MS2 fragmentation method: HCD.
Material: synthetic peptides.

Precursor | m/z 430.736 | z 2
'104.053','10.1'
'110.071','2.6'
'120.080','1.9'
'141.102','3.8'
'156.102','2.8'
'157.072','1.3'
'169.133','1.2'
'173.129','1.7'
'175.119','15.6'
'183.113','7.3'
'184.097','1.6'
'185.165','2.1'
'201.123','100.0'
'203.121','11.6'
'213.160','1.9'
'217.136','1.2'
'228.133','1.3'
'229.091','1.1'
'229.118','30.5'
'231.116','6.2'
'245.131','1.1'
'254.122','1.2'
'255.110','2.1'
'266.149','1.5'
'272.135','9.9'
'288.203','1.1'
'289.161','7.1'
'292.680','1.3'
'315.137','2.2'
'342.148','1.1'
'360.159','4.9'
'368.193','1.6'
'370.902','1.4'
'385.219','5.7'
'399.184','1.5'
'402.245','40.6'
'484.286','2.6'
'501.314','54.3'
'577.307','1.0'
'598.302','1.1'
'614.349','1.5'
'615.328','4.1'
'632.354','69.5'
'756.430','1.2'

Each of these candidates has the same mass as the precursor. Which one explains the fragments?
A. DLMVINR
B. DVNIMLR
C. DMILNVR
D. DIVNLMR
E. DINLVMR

A, namely DLMVINR. Match counts for b and y ions: 7 for A, 2 for B, 3 for C, 3 for D and 3 for E.

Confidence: 99%
Peak labels: 175.12 y1 +R, 289.16 y2 +N, 402.25 y3 +I, 501.31 y4 +V, 632.35 y5 +M, 229.12 b2 +DL, 360.16 b3 +M, 272.14 y2-NH3, 385.22 y3-NH3, 484.29 y4-NH3, 615.33 y5-NH3, 342.15 b3-H2O, 201.12 a2, 185.17 internal-VI-CO, 203.12 internal-MV-CO, 213.16 internal-VI, 217.14 internal-LM-CO, 228.13 internal-IN, 231.12 internal-MV, 245.13 internal-LM, 104.05 M immonium